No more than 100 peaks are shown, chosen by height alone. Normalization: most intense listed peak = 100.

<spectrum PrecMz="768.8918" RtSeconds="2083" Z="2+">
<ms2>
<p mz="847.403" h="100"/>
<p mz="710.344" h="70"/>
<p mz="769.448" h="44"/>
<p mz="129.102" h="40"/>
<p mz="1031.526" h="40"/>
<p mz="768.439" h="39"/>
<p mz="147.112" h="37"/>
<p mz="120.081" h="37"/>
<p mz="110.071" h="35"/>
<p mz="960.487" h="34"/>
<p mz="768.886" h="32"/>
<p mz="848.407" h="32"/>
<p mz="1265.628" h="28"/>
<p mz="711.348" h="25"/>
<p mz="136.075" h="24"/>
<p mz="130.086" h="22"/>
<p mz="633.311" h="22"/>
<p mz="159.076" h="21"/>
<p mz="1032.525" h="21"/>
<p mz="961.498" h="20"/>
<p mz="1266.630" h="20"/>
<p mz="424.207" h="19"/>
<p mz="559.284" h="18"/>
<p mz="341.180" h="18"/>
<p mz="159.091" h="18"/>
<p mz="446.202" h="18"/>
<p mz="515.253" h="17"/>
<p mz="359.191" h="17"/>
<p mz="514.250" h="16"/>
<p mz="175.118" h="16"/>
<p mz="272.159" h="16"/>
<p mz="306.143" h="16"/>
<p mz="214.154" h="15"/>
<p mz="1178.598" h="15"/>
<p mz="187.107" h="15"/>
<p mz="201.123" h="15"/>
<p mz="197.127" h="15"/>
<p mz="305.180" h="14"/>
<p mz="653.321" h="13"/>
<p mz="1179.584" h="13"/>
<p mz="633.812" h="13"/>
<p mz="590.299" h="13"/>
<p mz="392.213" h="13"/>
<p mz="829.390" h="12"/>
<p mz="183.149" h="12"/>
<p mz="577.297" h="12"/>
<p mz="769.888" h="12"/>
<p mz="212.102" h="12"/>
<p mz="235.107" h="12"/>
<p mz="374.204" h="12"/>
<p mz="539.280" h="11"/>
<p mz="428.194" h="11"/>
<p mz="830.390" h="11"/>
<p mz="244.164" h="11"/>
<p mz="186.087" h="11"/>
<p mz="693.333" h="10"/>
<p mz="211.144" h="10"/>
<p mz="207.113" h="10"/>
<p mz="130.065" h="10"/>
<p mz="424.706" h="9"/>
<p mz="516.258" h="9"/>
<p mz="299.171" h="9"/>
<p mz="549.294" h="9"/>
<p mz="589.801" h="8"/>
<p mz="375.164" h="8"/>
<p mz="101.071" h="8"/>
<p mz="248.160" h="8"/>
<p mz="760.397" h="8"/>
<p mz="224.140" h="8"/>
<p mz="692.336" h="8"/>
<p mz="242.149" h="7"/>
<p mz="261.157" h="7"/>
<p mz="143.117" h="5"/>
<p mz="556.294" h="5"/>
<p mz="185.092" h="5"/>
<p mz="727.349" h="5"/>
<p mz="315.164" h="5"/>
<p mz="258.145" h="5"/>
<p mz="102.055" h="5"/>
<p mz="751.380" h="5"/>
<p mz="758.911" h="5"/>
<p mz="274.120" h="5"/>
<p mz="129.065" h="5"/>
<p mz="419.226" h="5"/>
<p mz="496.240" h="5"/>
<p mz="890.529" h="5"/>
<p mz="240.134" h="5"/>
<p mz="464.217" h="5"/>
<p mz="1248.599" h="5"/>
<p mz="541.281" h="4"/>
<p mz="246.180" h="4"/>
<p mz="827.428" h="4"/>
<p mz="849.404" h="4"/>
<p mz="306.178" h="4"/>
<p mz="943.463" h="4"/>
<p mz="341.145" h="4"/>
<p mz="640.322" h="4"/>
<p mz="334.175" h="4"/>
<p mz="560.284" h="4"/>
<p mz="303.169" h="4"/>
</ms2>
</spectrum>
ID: TGISFAIHGNFSGTK
Reliability: confident, 99%
Other possibilities: n/a
Formula: C69H105N19O21
Theoretical neutral mass: 1535.7732 Da
Intensity explained: 66%
Backbone bonds with an ion: 13 of 14
Protein match: Splicing factor 3B subunit 3 (SF3B3, Q15393)
Species: Homo sapiens
Order not fixed by the main ion series: T1-G2
Explained peaks: 147.112: y1; 248.160: y2; 305.180: y3; 392.213: y4; 539.280: y5; 653.321: y6; 710.344: y7; 847.403: y8; 424.207: y8^2; 960.487: y9; 1031.526: y10; 1178.598: y11; 589.801: y11^2; 1265.628: y12; 633.311: y12^2; 159.076: b2; 272.159: b3; 359.191: b4; 577.297: b6; 827.428: b8; 129.102: y1-H2O; 130.086: y1-NH3; 374.204: y4-H2O; 692.336: y7-H2O; 829.390: y8-H2O; 943.463: y9-NH3; 1248.599: y12-NH3; 341.180: b4-H2O; 559.284: b6-H2O; 244.164: a3; 768.886: p^2; 201.123: internal IS; 207.113: internal SF-CO; 235.107: internal SF; 240.134: internal GIS-H2O; 258.145: internal GIS; 306.143: internal SFA; 419.226: internal ISFA; 110.071: immonium H; 120.081: immonium F; 424.706: y8^2 iso1; 560.284: b6-H2O iso1; 633.812: y12^2 iso1; 711.348: y7 iso1; 830.390: y8-H2O iso1; 848.407: y8 iso1; 849.404: y8 iso2; 961.498: y9 iso1; 1032.525: y10 iso1; 1266.630: y12 iso1

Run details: Sample origin: Homo sapiens. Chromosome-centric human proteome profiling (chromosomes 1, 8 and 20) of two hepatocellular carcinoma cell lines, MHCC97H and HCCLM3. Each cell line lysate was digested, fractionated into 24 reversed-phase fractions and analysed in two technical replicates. The sample: run type: fraction series; strain: MHCC97H; material: cells; health: hepatocellular carcinoma; method: Q Exactive, data-dependent LC-MS/MS. Fragmentation: HCD.